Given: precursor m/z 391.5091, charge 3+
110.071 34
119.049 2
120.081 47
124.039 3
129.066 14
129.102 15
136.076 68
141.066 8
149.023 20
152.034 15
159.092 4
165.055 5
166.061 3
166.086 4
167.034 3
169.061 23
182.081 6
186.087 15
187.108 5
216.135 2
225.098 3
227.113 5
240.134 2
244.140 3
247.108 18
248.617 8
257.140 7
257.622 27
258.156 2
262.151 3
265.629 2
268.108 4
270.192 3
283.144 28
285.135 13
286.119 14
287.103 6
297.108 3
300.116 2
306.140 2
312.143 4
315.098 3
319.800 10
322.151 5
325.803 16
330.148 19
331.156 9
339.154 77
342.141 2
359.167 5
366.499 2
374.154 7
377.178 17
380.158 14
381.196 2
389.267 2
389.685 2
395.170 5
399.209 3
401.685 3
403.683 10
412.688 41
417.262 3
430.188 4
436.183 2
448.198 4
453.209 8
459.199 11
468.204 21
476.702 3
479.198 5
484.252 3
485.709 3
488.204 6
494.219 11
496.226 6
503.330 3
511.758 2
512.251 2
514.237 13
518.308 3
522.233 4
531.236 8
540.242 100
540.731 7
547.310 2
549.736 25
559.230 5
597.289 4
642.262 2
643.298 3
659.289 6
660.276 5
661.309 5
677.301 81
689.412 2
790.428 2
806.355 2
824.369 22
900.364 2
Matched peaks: 182.081 y1, 297.108 y2, 453.209 y3, 540.242 y4, 677.301 y5, 339.154 y5(2+), 824.369 y6, 412.688 y6(2+), 494.219 y7(2+), 186.087 b2, 436.183 y3-NH3, 522.233 y4-H2O, 659.289 y5-H2O, 660.276 y5-NH3, 330.148 y5-H2O(2+), 806.355 y6-H2O, 403.683 y6-H2O(2+), 485.709 y7-NH3(2+), 549.736 y8-NH3(2+), 169.061 b2-NH3, 479.198 b4-NH3, 225.098 HS internal, 244.140 SR internal, 257.140 FH-CO internal, 285.135 FH internal, 359.167 SRD internal, 448.198 YFH internal, 496.226 HSRD internal, 110.071 imm(H), 120.081 imm(F), 136.076 imm(Y)
Top candidate: GQYFHSRDY
Estimated confidence: almost certain
Backbone bonds with an ion: 7 of 8
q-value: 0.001
Protein match: Flavin-containing monooxygenase 5 (FMO5, P49326)
Location: 169-177
Residues the ladder does not order: G1-Q2

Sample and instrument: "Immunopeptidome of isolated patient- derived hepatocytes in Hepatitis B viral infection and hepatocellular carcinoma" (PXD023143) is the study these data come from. Organism: Homo sapiens. Sample conditions: extract: HLA-I bound peptides (immunoprecipitation). The spectra come from peptides that were not subjected to protease digestion. Fragmentation was carried out by HCD, with Orbitrap Fusion Lumos as the instrument.